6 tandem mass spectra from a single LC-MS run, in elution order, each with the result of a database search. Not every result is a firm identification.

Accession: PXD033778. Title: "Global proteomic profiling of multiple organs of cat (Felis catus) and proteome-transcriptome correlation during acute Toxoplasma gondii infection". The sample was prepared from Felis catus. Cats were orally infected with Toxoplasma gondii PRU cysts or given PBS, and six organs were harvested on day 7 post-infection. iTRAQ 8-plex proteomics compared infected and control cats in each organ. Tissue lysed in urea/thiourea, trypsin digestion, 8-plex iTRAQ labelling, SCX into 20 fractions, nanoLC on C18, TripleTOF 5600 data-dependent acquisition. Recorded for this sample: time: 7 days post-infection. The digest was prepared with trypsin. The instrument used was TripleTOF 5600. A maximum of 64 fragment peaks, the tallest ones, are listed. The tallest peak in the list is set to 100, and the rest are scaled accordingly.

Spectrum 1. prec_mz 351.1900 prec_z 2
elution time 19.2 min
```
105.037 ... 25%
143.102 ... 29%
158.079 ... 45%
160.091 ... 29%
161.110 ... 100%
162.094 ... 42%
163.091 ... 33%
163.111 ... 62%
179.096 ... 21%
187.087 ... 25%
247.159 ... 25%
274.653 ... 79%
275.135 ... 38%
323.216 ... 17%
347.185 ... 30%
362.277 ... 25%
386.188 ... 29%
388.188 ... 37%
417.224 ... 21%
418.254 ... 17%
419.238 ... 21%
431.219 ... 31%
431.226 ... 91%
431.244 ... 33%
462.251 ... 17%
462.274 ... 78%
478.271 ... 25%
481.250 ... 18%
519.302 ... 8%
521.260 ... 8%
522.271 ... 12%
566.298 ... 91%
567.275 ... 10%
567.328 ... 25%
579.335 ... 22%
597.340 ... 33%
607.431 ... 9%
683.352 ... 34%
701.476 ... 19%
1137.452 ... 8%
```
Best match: none found

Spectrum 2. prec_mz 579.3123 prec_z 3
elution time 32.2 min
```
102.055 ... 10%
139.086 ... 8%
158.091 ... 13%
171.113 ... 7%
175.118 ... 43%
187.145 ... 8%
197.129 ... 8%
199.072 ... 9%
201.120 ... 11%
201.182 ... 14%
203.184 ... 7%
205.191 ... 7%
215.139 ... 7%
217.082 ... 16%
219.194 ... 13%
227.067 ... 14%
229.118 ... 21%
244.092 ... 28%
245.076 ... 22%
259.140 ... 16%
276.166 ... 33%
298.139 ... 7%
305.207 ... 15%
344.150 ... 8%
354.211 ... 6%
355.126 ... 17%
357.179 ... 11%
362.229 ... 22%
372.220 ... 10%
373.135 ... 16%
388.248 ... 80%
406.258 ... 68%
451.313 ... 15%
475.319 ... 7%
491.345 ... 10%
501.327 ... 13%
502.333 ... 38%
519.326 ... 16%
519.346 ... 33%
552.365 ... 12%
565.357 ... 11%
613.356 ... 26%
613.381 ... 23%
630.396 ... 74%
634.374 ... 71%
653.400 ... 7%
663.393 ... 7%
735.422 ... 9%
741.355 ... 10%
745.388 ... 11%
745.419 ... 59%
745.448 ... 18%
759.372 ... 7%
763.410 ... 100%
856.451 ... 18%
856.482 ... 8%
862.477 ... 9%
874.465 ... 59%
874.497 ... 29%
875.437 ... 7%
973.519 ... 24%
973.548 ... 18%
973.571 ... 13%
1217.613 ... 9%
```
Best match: (+304.21)-TIDEELERDRR
Match probability: 50%
Not ruled out: another sequence or form (confidence 50%)
Peaks accounted for:
175.12	y1
973.52	y7
406.26	b1
519.35	b2
634.37	b3
763.41	b4
158.09	y1-NH3
501.33	b2-H2O
491.35	a2
735.42	a4
102.06	immonium E

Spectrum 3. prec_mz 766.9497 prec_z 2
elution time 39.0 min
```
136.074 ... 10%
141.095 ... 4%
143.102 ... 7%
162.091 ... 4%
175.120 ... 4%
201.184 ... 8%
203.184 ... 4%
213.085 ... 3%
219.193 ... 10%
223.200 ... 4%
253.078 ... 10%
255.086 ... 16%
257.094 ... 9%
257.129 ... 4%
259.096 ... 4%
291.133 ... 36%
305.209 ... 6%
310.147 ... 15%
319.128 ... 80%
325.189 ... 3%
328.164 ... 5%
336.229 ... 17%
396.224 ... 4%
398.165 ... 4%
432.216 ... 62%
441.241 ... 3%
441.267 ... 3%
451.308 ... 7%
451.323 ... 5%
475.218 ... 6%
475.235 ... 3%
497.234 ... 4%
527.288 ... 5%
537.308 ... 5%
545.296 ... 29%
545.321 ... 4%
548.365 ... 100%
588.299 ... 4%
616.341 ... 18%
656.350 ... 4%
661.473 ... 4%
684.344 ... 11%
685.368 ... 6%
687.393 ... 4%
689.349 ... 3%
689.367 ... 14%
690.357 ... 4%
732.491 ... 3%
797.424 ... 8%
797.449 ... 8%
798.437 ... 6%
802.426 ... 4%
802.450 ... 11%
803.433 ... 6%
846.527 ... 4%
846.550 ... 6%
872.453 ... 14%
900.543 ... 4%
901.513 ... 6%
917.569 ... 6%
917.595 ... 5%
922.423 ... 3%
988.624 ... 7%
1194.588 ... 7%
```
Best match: no confident match

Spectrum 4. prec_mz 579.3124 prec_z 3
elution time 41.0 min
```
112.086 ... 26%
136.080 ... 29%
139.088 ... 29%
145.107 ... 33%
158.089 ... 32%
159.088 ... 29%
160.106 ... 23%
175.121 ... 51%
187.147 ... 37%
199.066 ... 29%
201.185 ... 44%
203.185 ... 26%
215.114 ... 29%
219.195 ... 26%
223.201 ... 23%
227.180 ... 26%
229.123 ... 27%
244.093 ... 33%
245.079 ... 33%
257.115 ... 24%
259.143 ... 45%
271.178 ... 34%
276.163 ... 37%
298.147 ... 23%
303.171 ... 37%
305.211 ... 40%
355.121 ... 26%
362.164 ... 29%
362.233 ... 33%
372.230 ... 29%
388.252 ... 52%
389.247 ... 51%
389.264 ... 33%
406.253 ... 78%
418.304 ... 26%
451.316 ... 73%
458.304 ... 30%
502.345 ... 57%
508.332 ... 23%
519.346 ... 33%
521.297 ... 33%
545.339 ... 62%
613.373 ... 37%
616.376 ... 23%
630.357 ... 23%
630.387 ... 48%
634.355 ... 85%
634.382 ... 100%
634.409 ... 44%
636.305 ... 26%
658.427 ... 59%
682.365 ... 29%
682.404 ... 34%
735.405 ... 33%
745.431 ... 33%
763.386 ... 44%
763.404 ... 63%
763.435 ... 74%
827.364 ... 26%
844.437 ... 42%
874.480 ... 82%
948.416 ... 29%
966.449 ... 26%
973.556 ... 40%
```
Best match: (+304.21)-TNDQDSLISGILR
Match probability: 70%
Not ruled out: another sequence or form (confidence 30%)
Peaks accounted for:
175.12	y1
458.30	y4
545.34	y5
658.43	y6
973.56	y9
406.25	b1
763.39	b4
158.09	y1-NH3
271.18	y2-NH3
948.42	b6-NH3
112.09	immonium R-NH3
305.21	tag ion

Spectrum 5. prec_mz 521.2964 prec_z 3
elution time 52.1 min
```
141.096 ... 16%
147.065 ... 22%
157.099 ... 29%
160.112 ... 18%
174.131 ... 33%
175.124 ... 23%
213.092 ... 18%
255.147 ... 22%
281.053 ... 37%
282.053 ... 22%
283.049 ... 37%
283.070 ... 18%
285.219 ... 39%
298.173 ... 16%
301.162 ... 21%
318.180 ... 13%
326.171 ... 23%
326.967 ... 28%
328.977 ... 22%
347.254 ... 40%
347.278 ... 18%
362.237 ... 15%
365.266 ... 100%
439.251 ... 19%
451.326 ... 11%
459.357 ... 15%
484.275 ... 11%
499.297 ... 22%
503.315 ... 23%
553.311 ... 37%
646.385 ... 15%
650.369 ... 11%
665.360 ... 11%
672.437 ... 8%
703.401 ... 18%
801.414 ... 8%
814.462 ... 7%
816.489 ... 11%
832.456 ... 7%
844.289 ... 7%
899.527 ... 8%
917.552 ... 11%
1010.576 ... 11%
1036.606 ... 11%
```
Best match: not identified

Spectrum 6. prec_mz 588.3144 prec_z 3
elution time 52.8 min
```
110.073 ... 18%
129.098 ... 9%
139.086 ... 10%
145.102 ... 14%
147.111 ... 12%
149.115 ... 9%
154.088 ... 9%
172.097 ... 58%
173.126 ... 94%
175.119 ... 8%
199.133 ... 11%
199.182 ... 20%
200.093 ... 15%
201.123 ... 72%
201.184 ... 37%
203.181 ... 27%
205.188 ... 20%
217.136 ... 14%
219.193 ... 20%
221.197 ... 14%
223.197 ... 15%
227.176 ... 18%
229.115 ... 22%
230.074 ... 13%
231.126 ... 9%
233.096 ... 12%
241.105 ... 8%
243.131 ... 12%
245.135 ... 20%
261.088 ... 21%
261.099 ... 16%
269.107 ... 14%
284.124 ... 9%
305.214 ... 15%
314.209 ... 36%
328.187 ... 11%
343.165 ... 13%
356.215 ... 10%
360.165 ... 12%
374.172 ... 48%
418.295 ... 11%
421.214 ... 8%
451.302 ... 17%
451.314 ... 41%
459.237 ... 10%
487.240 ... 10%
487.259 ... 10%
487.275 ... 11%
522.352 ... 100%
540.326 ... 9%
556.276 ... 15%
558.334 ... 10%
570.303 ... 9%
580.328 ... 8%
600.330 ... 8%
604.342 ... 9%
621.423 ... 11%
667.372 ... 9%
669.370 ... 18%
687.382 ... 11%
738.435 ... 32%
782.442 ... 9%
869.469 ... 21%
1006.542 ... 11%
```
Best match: no reliable match